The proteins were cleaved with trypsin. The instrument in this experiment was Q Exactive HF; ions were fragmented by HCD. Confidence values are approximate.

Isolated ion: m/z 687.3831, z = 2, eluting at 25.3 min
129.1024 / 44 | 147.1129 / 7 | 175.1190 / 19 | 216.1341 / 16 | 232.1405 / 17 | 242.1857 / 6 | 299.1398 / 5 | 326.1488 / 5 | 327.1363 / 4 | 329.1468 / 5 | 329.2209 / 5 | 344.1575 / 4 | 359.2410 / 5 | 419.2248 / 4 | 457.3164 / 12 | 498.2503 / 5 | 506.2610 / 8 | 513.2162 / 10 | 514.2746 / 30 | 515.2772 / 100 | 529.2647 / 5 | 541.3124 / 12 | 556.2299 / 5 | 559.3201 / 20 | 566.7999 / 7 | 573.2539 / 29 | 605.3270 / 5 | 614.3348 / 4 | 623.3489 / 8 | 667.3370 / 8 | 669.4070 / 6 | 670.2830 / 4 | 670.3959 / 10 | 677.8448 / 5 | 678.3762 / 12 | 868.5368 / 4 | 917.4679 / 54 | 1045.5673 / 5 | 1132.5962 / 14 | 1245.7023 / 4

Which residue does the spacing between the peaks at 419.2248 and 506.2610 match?
Measured gap 87.0362 versus residue mass 87.0320: a match to serine (S).

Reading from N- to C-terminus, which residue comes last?
K = lysine.

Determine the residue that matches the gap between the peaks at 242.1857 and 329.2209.
With a residue mass of 87.0320, serine (S) matches the gap of 87.0352.

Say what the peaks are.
{"147.1129": "y1", "419.2248": "y4", "506.2610": "y5", "605.3270": "y6", "917.4679": "y9", "1045.5673": "y10", "1132.5962": "y11", "566.7999": "y11²⁺", "1245.7023": "y12", "623.3489": "y12²⁺", "242.1857": "b2", "329.2209": "b3", "457.3164": "b4", "868.5368": "b8", "614.3348": "b12²⁺", "129.1024": "y1-H2O", "514.2746": "y10-H2O²⁺", "541.3124": "b11-H2O²⁺", "678.3762": "parent-H2O²⁺"}

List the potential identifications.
{"KLSKPSQVSSGQK": 0.90}

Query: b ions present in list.
b2, b3, b4, b8 and b12.

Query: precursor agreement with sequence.
The m/z calculates to 687.3910, so the error is -11.5 ppm.

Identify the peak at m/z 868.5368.
The peak at m/z 868.5368 comes from b8, that is, the first 8 residues (KLSKPSQV), charge 1+.

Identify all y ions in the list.
y1, y4, y5, y6, y9, y10, y11 and y12.